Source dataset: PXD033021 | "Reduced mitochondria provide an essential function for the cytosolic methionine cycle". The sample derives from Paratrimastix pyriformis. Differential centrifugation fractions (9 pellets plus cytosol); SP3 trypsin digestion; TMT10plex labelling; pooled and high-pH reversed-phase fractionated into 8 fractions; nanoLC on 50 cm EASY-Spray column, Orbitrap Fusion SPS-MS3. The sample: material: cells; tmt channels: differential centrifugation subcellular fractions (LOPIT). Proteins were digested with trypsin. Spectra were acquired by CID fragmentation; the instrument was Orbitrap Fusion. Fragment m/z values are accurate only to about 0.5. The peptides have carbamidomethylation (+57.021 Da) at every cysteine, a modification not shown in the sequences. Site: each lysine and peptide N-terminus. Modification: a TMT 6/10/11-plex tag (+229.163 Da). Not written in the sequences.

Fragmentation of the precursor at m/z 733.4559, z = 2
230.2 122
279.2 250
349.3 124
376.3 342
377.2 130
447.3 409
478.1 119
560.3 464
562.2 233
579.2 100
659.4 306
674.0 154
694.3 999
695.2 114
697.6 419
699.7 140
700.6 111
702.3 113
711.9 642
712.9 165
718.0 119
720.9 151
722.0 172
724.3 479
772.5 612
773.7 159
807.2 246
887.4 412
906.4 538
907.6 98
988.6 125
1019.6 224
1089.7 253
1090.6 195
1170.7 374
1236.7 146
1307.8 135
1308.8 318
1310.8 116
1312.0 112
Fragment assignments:
mz,ion
694.3,b4
772.5,y5
906.4,b6
724.3,precursor-H2O++
560.3,y3
887.4,y6
447.3,y2
376.3,y1
659.4,y4
1089.7,y8
1019.6,b7
773.7,y5 iso1
377.2,b1
988.6,y7
349.3,a1
478.1,b2
695.2,b4 iso1
579.2,b3
Likeliest peptide: FTTDLVLAK, probability 99%
Modified residues: only the fixed ones
Chemical formula: C63[13C]8H118N12[15N]2O18
Calculated mass: 1464.8958 Da
Intensity explained: 57%
Backbone bonds with an ion: 8 of 8
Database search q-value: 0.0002
Organism: Paratrimastix pyriformis